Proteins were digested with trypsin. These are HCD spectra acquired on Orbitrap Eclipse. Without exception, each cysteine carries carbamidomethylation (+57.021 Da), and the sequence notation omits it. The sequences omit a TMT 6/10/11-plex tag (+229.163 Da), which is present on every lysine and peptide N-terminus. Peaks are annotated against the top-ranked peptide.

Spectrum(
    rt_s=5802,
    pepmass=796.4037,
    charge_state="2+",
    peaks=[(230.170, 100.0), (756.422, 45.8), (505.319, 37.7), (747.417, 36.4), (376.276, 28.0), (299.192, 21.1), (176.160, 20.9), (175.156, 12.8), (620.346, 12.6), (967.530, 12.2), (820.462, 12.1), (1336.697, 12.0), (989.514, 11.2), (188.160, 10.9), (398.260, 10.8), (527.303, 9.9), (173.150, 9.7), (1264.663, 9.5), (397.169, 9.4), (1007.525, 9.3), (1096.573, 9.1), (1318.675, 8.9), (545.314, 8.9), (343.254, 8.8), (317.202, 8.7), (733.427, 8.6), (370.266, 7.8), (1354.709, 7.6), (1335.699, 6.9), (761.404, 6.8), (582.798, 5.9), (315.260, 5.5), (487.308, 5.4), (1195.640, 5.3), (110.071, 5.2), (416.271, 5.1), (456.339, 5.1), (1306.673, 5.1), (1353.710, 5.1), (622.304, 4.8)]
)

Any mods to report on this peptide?
Yes. Modification(s): phosphorylation on S1.

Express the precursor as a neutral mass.
M = (m/z − 1.00728) × 2 = 1590.793 Da.

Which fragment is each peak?
  376.276 y1
  505.319 y2
  620.346 y3
  733.427 y4
  820.462 y5
  967.530 y6
  1096.573 y7
  1195.640 y8
  397.169 b1
  487.308 y2-H2O
  398.260 b2-H3PO4
  527.303 b3-H3PO4
  761.404 b5-H3PO4
  989.514 b7-H3PO4
  747.417 p-H3PO4^2+
  230.170 whole tag

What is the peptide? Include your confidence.
1) S(ph)VEFSLDEK, probability 0.99

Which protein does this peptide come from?
EELM2 domain-containing protein, putative (PF3D7_1141800, Q8IHU7), residues 313 to 321.

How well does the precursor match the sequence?
With a calculated m/z of 796.4047, the error comes to -1.2 ppm.

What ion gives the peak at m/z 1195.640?
m/z 1195.640 is y8: the last 8 residues (VEFSLDEK), charge 1+.